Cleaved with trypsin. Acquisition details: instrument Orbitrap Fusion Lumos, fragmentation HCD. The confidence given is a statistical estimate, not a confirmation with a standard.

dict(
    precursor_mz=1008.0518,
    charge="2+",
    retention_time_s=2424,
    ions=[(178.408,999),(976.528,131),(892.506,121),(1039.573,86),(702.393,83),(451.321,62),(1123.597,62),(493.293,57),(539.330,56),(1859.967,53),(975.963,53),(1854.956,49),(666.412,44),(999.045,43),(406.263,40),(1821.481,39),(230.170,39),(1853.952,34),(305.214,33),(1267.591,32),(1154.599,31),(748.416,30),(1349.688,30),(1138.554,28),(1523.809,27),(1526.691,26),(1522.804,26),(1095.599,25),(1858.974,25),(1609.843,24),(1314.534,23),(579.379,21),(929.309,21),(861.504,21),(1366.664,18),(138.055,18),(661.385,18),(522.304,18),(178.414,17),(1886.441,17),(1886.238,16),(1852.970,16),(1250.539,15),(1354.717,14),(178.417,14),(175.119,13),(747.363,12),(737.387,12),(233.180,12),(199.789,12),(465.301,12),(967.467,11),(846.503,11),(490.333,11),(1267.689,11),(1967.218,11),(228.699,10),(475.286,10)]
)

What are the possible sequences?
[+304.2071]-TSPASLDFPESQK[+304.2071]
Match confidence: high

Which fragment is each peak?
{"b7": 976.528, "y5": 892.506, "y6": 1039.573, "y1": 451.321, "b8": 1123.597, "b2": 493.293, "y3": 666.412, "parent-H2O++": 999.045, "b1": 406.263, "intact tag": 305.214, "y7": 1154.599, "b5": 748.416, "b10": 1349.688, "y11 iso1": 1523.809, "y11": 1522.804, "a8": 1095.599, "y12": 1609.843, "y2": 579.379, "b6": 861.504, "b4": 661.385, "y9": 1354.717, "a2": 465.301, "y8": 1267.689, "b2-H2O": 475.286}